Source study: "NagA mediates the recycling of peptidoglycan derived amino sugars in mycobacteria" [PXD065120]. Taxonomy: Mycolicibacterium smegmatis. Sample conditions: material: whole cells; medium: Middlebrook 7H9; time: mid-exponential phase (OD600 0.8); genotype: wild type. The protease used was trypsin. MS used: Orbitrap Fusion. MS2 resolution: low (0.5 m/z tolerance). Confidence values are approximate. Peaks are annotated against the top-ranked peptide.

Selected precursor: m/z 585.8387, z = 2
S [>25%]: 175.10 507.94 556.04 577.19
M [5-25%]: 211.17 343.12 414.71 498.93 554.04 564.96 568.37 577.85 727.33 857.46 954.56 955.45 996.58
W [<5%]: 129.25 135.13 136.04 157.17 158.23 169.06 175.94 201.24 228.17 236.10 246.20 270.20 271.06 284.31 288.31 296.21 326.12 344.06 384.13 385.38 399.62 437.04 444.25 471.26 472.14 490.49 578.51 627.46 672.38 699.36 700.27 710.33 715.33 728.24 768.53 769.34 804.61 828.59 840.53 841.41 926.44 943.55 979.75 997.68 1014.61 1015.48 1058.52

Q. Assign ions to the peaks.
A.
| m/z | ion |
|---|---|
| 157.17 | y1-H2O |
| 175.10 | y1 |
| 211.17 | b2-NH3 |
| 228.17 | b2 |
| 326.12 | b3-NH3 |
| 343.12 | b3 |
| 444.25 | y3 |
| 498.93 | b9(2+) |
| 577.19 | precursor-H2O(2+) |
| 627.46 | y5-NH3 |
| 727.33 | b7 |
| 728.24 | b7 13C |
| 828.59 | y7 |
| 840.53 | b8 |
| 841.41 | b8 13C |
| 926.44 | y8-NH3 |
| 943.55 | y8 |
| 996.58 | b9 |
| 997.68 | b9 13C |

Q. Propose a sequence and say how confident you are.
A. {"ARDLAAELRR": 0.99}

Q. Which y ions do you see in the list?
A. y1, y3, y7 and y8.

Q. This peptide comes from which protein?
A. Glycine--tRNA ligase (glyS, A0R0R9), residues 383 to 392.

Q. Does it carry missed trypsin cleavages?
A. missed=2; after R2 and R9.

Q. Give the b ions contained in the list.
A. b2, b3, b7, b8 and b9.